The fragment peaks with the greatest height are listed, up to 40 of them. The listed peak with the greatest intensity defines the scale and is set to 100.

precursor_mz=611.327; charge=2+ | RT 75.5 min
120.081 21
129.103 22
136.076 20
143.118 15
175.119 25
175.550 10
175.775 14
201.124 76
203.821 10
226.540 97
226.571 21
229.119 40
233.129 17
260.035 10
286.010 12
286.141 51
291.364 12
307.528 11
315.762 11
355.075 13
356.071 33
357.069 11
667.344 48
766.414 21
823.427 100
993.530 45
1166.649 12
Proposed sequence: DLGLGVSYLER 0.99
Mods: none
Elemental formula: C54H88N14O18
Theoretical neutral mass: 1220.6401 Da
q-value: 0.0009
Neutral mass: 1220.639 Da
Stretches of unproven order: D1-L2, S7-E10
Ions assigned:
136.076	imm Y
175.119	y1
201.124	a2
229.119	b2
286.141	b3
667.344	y5
766.414	y6
823.427	y7
993.530	y9

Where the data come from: Source organism: Fomitopsis pinicola. Digestion enzyme: trypsin. Spectra were acquired on Orbitrap Exploris 480.